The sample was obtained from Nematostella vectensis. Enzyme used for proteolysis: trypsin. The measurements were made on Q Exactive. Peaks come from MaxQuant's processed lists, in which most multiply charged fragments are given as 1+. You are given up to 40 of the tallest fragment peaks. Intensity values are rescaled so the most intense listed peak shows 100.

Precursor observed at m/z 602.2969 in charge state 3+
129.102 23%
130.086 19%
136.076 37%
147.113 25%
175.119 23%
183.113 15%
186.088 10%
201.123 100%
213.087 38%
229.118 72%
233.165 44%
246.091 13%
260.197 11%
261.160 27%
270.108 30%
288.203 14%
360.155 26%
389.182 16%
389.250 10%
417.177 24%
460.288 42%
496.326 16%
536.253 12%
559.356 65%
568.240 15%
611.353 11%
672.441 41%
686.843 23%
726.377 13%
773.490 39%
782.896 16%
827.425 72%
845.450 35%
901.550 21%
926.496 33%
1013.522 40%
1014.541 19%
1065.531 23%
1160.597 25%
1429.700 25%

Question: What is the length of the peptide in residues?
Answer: Number of residues: 16.

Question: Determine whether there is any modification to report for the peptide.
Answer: Nope.

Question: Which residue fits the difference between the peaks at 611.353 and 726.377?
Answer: Between the peaks lies a gap of 115.024, matching aspartate (D), for which the residue mass is 115.027.

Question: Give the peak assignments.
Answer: 147.113: y1, 260.197: y2, 496.326: y4, 611.353: y5, 726.377: y6, 827.425: y7, 926.496: y8, 1013.522: y9, 1160.597: y10, 686.843: y12(2+), 1429.700: y13, 229.118: b2, 129.102: y1-H2O, 130.086: y1-NH3, 201.123: a2, 213.087: int PD, 270.108: int GPD, 360.155: int PDF, 417.177: int FGPD

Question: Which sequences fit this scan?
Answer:
- VEFGPDFSVTDDHVIK (confidence 0.99)

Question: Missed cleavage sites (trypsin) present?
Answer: Missed cleavages: none.

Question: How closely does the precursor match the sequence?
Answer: Theoretical m/z = 602.2966, thus error = +0.5 ppm.